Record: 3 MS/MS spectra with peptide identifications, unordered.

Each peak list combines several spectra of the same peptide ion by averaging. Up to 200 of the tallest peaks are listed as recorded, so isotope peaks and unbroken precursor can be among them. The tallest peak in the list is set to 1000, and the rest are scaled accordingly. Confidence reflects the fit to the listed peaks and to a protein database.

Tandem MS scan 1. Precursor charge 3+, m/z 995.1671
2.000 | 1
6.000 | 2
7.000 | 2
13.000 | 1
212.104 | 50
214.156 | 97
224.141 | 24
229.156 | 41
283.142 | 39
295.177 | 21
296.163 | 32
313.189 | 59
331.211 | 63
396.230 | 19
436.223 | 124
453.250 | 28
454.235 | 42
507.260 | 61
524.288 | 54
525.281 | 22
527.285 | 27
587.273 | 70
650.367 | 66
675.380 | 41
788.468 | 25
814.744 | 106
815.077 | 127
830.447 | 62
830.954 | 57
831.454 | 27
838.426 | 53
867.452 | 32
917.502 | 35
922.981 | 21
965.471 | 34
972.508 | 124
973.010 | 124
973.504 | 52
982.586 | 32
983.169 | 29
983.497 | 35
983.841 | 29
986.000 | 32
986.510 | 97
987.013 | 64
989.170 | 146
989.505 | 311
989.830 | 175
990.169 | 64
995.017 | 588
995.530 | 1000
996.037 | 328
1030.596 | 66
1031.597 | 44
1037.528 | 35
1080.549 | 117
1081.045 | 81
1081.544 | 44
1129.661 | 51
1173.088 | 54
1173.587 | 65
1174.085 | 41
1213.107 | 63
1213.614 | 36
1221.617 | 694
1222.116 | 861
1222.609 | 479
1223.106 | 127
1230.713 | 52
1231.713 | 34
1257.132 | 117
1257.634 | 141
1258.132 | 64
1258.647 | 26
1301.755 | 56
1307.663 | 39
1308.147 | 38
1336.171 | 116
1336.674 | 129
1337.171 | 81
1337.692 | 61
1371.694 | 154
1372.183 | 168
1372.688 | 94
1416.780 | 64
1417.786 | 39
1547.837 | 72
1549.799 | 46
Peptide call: QLAGTAPGQSEPLQQQRVEAEDLSAFGR (90%)
Share of listed intensity explained: 59%; Residues whose order the peaks leave open: Q1-L2, G8-Q9, S10-E11, P12-L13, Q14-E19, A20-D22, L23-R28
Labelled peaks:
650.367	y6
965.471	y9
867.452	y15++
972.508	y17++
1080.549	y19++
1173.088	y21++
1221.617	y22++
1257.132	y23++
1307.663	y24++
1336.171	y25++
1371.694	y26++
313.189	b3
1213.107	y22-NH3++
224.141	b2-H2O
295.177	b3-H2O
296.163	b3-NH3
453.250	b5-H2O
454.235	b5-NH3
524.288	b6-H2O
214.156	a2
989.170	p-H2O+++
989.505	p-NH3+++
283.142	int(PGQ)
973.010	y17++ 13C
973.504	y17++ 13C2
989.830	p-NH3+++ 13C
990.169	p-NH3+++ 13C2
1081.045	y19++ 13C
1081.544	y19++ 13C2
1173.587	y21++ 13C
1174.085	y21++ 13C2
1213.614	y22-NH3++ 13C
1222.116	y22++ 13C
1222.609	y22++ 13C2
1223.106	y22++ 13C3
1257.634	y23++ 13C
1258.132	y23++ 13C2
1258.647	y23++ 13C3
1308.147	y24++ 13C
1336.674	y25++ 13C
1337.171	y25++ 13C2
1337.692	y25++ 13C3
1372.183	y26++ 13C
1372.688	y26++ 13C2

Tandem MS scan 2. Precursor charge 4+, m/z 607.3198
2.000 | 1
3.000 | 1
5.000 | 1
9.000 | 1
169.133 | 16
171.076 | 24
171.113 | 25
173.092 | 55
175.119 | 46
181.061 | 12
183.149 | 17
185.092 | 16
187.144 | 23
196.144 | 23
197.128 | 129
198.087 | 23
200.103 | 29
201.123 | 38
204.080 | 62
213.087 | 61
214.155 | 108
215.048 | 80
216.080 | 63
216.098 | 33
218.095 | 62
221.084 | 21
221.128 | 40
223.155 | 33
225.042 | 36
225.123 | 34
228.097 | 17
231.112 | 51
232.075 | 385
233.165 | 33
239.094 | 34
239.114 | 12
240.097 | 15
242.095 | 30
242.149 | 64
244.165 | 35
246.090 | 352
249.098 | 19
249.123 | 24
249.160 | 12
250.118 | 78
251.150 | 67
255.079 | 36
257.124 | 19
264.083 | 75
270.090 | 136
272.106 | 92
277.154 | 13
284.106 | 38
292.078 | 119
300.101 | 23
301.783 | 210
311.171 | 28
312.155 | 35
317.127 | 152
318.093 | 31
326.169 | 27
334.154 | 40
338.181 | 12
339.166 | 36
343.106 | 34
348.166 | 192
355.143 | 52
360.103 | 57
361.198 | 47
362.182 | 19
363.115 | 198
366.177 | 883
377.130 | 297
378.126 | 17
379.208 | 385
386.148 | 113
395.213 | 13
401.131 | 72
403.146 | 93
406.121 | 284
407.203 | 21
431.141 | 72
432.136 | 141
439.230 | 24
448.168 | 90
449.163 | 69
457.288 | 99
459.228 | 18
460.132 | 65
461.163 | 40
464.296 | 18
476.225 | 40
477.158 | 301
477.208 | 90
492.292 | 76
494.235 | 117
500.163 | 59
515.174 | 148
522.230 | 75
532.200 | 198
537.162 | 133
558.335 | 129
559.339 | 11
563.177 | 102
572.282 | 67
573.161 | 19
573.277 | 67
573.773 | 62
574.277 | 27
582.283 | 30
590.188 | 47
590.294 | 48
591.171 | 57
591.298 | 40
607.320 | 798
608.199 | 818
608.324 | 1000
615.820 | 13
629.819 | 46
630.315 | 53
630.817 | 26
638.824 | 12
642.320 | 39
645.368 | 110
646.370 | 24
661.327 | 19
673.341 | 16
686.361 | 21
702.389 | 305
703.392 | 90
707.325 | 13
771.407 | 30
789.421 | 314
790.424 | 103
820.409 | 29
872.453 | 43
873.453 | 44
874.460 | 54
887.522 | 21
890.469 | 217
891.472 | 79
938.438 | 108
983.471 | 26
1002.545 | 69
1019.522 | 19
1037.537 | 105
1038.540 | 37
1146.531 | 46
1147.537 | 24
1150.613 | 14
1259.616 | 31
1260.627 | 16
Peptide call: QLSQPHHTAYIIFTSGSTGRPK (90%)
Share of listed intensity explained: 25%; Residues whose order the peaks leave open: Q1-L2, S3-Y10, G19-R20, P21-K22
Labelled peaks:
244.165	y2
457.288	y4
558.335	y5
645.368	y6
702.389	y7
789.421	y8
395.213	y8++
890.469	y9
1037.537	y10
1150.613	y11
242.149	b2
582.283	b10++
638.824	b11++
771.407	y8-H2O
872.453	y9-H2O
1019.522	y10-H2O
225.123	b2-NH3
311.171	b3-H2O
312.155	b3-NH3
439.230	b4-H2O
673.341	b6-H2O
983.471	b9-NH3
1146.531	b10-NH3
573.277	b10-H2O++
1259.616	b11-NH3
629.819	b11-H2O++
630.315	b11-NH3++
686.361	b12-H2O++
214.155	a2
607.320	p++++
707.325	int(PHHTAY)
559.339	y5 13C
573.773	b10-H2O++ 13C
574.277	b10-H2O++ 13C2
630.817	b11-NH3++ 13C
646.370	y6 13C
703.392	y7 13C
790.424	y8 13C
873.453	y9-H2O 13C
891.472	y9 13C
1038.540	y10 13C
1147.537	b10-NH3 13C
1260.627	b11-NH3 13C

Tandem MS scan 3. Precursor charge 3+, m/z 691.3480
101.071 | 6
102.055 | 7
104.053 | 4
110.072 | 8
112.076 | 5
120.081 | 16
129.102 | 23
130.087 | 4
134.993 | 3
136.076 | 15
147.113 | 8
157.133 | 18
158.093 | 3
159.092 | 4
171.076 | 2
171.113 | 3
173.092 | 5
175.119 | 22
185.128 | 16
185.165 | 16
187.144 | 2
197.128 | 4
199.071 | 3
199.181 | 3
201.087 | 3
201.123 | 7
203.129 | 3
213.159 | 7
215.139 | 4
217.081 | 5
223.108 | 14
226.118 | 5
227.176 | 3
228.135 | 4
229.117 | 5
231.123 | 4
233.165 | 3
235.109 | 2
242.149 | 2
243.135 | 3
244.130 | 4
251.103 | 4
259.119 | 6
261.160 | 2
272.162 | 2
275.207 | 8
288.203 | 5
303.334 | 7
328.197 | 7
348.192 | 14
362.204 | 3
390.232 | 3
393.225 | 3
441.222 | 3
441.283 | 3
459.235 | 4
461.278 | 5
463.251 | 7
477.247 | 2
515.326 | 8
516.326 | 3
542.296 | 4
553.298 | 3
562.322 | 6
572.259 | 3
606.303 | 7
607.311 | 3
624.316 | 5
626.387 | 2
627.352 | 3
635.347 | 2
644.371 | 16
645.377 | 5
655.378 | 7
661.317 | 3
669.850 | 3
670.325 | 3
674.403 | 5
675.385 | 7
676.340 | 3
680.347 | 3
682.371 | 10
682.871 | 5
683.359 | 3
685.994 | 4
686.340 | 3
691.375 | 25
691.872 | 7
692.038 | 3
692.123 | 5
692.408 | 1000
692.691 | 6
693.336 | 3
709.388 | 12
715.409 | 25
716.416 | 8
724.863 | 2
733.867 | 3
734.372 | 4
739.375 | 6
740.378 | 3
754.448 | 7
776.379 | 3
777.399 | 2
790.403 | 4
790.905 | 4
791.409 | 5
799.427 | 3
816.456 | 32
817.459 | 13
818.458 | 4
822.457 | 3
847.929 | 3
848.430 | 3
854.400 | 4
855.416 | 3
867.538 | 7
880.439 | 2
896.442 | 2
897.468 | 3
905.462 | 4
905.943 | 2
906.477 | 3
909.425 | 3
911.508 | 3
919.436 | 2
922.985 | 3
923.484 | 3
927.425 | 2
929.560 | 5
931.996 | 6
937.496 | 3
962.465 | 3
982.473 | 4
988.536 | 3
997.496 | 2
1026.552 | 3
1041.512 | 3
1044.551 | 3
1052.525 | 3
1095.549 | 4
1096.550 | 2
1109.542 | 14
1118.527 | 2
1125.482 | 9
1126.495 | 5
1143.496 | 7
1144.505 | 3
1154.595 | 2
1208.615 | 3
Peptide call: [+42.0106]-PHSLFSTDTDLTAENLLR (99%)
Share of listed intensity explained: 14%; Residues whose order the peaks leave open: P1-L4, S6-D8, T9-D10, N15-L16
Labelled peaks:
175.119	y1
288.203	y2
515.326	y4
644.371	y5
715.409	y6
816.456	y7
724.863	y13++
477.247	b4
624.316	b5
927.425	b8
1143.496	b10
572.259	b10++
158.093	y1-NH3
627.352	y5-NH3
799.427	y7-NH3
1026.552	y9-H2O
259.119	b2-H2O
459.235	b4-H2O
606.303	b5-H2O
693.336	b6-H2O
1125.482	b10-H2O
112.076	a1
348.192	int(SLF)
102.055	Imm-E
110.072	Imm-H
120.081	Imm-F
516.326	y4 13C
607.311	b5-H2O 13C
645.377	y5 13C
716.416	y6 13C
817.459	y7 13C
818.458	y7 13C2
1126.495	b10-H2O 13C
1144.505	b10 13C

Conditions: In terms of species, the sample is from Escherichia coli. The method of fragmentation was HCD.